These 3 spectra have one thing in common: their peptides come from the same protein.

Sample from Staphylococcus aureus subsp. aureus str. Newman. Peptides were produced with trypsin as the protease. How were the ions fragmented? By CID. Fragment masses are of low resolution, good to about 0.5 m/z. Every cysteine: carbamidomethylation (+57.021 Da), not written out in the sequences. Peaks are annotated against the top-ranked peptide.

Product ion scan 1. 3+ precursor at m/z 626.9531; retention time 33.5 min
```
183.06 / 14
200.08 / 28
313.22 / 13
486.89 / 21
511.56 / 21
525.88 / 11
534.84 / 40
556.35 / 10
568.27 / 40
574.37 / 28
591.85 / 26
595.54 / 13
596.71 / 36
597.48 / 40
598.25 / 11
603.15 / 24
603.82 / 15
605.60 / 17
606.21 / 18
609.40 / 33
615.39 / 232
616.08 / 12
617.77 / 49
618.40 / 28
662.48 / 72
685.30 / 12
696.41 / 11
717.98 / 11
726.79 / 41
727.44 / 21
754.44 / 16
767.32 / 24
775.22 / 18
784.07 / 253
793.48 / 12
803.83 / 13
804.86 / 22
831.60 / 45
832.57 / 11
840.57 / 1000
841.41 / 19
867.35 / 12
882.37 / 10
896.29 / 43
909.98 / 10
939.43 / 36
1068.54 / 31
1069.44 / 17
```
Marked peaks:
y14^2+ 840.57
y13^2+ 784.07
y11^2+ 662.48
y12^2+ 726.79
y9^2+ 568.27
y10^2+ 596.71
b2 200.08
b11^2+ 591.85
y6-17 767.32
y8^2+ 486.89
Potential peptides:
1) AQLNEMGYSTSHFHEK [99%]

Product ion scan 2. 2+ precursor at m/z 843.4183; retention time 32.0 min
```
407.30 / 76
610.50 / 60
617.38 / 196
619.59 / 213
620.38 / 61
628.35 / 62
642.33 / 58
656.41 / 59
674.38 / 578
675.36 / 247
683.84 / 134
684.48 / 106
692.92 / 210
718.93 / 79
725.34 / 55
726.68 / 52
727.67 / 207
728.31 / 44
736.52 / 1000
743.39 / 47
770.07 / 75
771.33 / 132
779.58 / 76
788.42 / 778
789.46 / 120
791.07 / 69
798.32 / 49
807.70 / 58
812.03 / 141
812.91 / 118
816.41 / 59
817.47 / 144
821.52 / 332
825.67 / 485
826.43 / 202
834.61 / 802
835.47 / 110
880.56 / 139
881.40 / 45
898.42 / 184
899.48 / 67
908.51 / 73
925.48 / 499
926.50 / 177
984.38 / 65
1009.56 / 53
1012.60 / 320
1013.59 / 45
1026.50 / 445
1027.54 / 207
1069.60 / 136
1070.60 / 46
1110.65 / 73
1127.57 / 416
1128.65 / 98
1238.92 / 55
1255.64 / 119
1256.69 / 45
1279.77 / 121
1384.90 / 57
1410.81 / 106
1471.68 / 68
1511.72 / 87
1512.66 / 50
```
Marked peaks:
y13^2+ 736.52
precursor-18^2+ 834.61
y7 788.42
y6 674.38
y8 925.48
y9 1026.50
y10 1127.57
b9 1012.60
y6 isotope 675.36
y12^2+ 692.92
y9 isotope 1027.54
y5 617.38
b8 898.42
y8 isotope 926.50
b8-18 880.56
b10 1069.60
y12-18^2+ 683.84
y7-17 771.33
b12 1279.77
y7 isotope 789.46
y11 1255.64
b13 1410.81
y10 isotope 1128.65
b14 1511.72
y3 407.30
y10-17 1110.65
y8-17 908.51
y13 1471.68
b8 isotope 899.48
y11^2+ 628.35
y6-18 656.41
b6-18 642.33
y9-17 1009.56
b14 isotope 1512.66
b7-18 743.39
b10 isotope 1070.60
b9 isotope 1013.59
y11 isotope 1256.69
Potential peptides:
1) TLSEQTTHNGPLMTR [99%]

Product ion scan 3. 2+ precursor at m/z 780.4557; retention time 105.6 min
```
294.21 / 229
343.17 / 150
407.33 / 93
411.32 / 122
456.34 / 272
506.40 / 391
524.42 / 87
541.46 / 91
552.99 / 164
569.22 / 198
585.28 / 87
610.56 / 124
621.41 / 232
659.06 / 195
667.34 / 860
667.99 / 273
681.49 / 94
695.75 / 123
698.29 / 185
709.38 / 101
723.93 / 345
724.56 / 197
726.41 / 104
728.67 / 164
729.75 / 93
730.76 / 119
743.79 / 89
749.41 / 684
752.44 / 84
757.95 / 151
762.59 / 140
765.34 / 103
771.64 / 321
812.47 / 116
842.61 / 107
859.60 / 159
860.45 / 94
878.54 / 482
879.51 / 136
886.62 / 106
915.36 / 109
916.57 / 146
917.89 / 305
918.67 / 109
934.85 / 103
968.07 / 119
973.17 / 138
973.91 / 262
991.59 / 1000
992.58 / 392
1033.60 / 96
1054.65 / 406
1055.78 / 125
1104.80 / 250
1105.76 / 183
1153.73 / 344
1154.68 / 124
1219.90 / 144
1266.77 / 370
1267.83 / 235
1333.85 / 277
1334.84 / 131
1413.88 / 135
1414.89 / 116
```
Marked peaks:
y8 991.59
y11^2+ 667.34
y6 749.41
y7 878.54
b9 1054.65
y8 isotope 992.58
y4 506.40
b11 1266.77
y12^2+ 723.93
b10 1153.73
precursor-18^2+ 771.64
y11 1333.85
b4 456.34
y9 1104.80
b11 isotope 1267.83
y5 621.41
y2 294.21
y9 isotope 1105.76
y9^2+ 552.99
y7 isotope 879.51
b12 1413.88
y11 isotope 1334.84
b9 isotope 1055.78
y10^2+ 610.56
b10 isotope 1154.68
b12 isotope 1414.89
y3 407.33
a5 541.46
Potential peptides:
1) ILNDILEKDVIFK [99%]

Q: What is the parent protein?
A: Aerobactin biosynthesis IucA/IucC family protein (NWMN_2082, A0A0H3K9S8).

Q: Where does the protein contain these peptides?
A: TLSEQTTHNGPLMTR (352-366), ILNDILEKDVIFK (367-379), AQLNEMGYSTSHFHEK (526-541).

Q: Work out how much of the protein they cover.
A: The coverage comes to 44 of 658 residues, or 7%.